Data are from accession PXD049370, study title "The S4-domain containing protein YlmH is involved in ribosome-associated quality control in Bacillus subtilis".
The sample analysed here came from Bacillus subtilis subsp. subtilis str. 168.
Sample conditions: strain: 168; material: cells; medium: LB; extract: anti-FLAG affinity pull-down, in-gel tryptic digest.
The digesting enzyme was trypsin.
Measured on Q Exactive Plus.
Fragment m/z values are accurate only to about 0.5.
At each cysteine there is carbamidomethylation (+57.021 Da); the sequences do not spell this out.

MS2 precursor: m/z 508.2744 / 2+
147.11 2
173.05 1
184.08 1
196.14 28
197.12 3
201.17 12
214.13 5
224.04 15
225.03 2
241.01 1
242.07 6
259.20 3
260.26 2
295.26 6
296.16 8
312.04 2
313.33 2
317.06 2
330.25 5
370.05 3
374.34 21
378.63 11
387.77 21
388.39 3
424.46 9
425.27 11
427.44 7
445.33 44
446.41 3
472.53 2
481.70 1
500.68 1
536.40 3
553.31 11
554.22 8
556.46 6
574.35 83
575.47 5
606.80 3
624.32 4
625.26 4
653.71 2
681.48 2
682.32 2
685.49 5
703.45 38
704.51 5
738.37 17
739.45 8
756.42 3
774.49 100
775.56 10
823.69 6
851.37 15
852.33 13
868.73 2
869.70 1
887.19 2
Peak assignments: {"214.13": "a2", "295.26": "b3-18", "296.16": "b3-17", "313.33": "b3", "374.34": "y4", "387.77": "y8(2+)", "425.27": "b4-17", "445.33": "y5", "446.41": "y5 13C", "553.31": "b5-18", "556.46": "y6-18", "574.35": "y6", "575.47": "y6 13C", "624.32": "b6-18", "681.48": "b7-18", "685.49": "y7-18", "703.45": "y7", "704.51": "y7 13C", "738.37": "b8-18", "739.45": "b8-18 13C", "774.49": "y8", "775.56": "y8 13C"}
Possible sequences:
1. QIAEEAGGIK (99%)
Precursor mass error: -0.3 ppm | Species: Bacillus subtilis | Neutral mass: 1014.534 Da